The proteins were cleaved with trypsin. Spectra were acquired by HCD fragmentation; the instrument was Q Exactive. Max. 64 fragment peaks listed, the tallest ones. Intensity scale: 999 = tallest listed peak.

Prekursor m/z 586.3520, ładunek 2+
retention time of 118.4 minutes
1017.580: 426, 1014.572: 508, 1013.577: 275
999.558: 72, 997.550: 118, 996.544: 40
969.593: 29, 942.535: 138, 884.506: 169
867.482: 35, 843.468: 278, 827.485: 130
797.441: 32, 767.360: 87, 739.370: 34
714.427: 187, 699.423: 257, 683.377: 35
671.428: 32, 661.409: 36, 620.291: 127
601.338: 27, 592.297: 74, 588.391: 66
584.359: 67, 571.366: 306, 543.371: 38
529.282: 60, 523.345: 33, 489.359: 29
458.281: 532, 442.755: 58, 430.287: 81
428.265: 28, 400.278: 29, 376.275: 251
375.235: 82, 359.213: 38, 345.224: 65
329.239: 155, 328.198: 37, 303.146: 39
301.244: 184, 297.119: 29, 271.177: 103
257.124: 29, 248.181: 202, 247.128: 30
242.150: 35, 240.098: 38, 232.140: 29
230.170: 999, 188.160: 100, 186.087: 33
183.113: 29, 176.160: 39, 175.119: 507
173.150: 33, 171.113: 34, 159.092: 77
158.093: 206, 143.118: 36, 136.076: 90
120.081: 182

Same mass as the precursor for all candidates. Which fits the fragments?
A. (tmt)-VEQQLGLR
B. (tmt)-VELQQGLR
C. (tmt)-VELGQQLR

The answer is B, (tmt)-VELQQGLR.

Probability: 99%
Fragment assignments:
mz,ion
143.118,int(GL-CO)
158.093,y1-NH3
171.113,int(GL)
175.119,y1
186.087,int(QG)
230.170,tag ion
242.150,int(LQ)
257.124,int(QQ)
271.177,y2-NH3
301.244,a1
328.198,y3-NH3
329.239,b1
345.224,y3
430.287,a2
458.281,b2
543.371,a3
571.366,b3
601.338,y5
671.428,a4
699.423,b4
714.427,y6
827.485,b5
843.468,y7
867.482,b6-NH3
884.506,b6